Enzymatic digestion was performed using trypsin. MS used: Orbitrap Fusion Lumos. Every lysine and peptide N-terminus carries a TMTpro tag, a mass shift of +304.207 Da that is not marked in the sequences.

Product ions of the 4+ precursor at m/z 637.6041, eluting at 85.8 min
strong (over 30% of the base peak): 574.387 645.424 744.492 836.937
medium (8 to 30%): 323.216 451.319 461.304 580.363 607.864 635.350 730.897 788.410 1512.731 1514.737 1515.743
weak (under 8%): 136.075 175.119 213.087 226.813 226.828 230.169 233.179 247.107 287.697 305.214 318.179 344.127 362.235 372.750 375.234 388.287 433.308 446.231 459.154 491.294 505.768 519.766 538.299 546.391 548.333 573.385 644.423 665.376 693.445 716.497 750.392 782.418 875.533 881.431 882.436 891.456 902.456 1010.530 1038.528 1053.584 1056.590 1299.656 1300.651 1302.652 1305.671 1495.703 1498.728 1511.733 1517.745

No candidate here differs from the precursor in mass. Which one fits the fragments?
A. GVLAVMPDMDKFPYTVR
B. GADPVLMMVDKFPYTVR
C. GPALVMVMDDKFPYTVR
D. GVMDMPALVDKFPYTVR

A. Matched ions (b and y): 18 for A, 9 for B, 10 for C and 10 for D.

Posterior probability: 0.99
Peak assignments: y1 at 175.119, y3 at 375.234, y4 at 538.299, y5 at 635.350, y5(2+) at 318.179, y6 at 782.418, y7(2+) at 607.864, y8(2+) at 665.376, y9(2+) at 730.897, y10(2+) at 788.410, y11(2+) at 836.937, y12(2+) at 902.456, b1 at 362.235, b2 at 461.304, b3 at 574.387, b4 at 645.424, b5 at 744.492, b6 at 875.533, a2 at 433.308, a3 at 546.391, a5 at 716.497, internal PD at 213.087, internal MPD at 344.127, internal PDMD at 459.154, internal DK at 548.333, internal PDMDK at 891.456, internal PDMDKF at 1038.528, Y immonium at 136.075, intact tag at 305.214